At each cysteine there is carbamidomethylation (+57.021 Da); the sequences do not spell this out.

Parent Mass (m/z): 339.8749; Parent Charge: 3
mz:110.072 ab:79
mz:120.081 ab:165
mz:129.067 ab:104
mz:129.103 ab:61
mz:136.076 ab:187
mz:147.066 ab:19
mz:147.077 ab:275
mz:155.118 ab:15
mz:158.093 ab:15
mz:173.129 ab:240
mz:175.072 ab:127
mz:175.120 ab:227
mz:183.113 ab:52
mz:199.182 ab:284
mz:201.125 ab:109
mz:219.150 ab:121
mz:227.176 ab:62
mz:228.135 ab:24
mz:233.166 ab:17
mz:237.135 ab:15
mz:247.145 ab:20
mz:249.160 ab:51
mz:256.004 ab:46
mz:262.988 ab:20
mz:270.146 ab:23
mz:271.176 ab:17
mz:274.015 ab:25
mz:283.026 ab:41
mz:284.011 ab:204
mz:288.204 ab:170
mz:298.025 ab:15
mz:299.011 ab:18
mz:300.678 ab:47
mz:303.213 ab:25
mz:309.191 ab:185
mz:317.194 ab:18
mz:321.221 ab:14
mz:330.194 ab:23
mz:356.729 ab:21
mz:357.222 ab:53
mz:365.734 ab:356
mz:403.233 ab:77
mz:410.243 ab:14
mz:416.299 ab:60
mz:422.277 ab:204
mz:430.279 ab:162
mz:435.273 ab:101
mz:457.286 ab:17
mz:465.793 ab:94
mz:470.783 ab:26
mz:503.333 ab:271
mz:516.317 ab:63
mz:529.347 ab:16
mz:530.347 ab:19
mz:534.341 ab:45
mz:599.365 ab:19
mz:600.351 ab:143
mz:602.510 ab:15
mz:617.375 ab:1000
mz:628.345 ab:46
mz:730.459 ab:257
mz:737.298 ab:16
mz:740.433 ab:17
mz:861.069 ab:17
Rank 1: SSLINSLKR [secure]
Molecular formula: C43H80N14O14
Monoisotopic mass: 1016.5978 Da
From protein: Guanine nucleotide-binding protein-like 3-like protein (GNL3L, Q9NVN8)
Marked peaks: 147.077 a2; 158.093 y1-17; 173.129 int. SL-28; 175.072 b2; 175.120 y1; 183.113 int. SL-18; 199.182 int. LI-28; 201.125 int. SL; 227.176 int. LI; 228.135 int. IN; 270.146 b3-18; 300.678 y5-17^2+; 303.213 y2; 309.191 y5^2+; 356.729 y6-18^2+; 357.222 y6-17^2+; 365.734 y6^2+; 416.299 y3; 422.277 y7^2+; 465.793 y8^2+; 503.333 y4; 599.365 y5-18; 600.351 y5-17; 617.375 y5; 730.459 y6

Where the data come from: Organism(s): Homo sapiens. Protein digestion was performed with trypsin. The spectra were recorded with HCD fragmentation.